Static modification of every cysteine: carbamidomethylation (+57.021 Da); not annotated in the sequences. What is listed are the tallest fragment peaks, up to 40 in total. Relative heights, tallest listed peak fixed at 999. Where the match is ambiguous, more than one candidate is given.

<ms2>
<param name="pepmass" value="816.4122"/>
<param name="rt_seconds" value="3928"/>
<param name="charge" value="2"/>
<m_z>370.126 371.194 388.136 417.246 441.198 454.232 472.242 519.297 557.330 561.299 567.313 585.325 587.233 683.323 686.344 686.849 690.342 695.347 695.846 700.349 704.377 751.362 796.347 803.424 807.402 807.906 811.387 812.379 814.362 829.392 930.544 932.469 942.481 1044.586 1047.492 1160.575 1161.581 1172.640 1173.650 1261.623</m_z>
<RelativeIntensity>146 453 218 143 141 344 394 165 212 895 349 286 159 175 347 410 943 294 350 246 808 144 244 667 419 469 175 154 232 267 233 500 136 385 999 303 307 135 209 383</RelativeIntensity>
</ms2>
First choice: LEQTLDELEGSLER (confidence 0.50) or LEQTLDEIEGSLER (confidence 0.50)
The I/L forms fit the peaks equally well.
Precursor neutral mass: 1630.810 Da
Explained peaks (top candidate): [(371.194, "b3"), (417.246, "y3"), (454.232, "b4-H2O"), (472.242, "b4"), (557.330, "a5"), (561.299, "y5"), (567.313, "b5-H2O"), (585.325, "b5"), (683.323, "b6-NH3"), (686.344, "y12-H2O(2+)"), (686.849, "y12-H2O(2+) M+1"), (690.342, "y6"), (695.347, "y12(2+)"), (695.846, "y12(2+) M+1"), (700.349, "b6"), (751.362, "y13-NH3(2+)"), (803.424, "y7"), (807.402, "p-H2O(2+)"), (807.906, "p-NH3(2+)"), (811.387, "b7-H2O"), (829.392, "b7"), (932.469, "y8"), (942.481, "b8"), (1047.492, "y9"), (1160.575, "y10"), (1161.581, "y10 M+1"), (1261.623, "y11")]
Probable second peptide in the scan: EEEAQNLLGQLQMK, 2+, precursor 815.91. Ions: b3 388.136, y4 519.297, b5 587.233, y6 704.377, b7 814.362, y8 930.544, y9 1044.586, y10 1172.640

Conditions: The material is from Adineta vaga. Digestion protease: trypsin. Acquisition instrument: timsTOF Pro.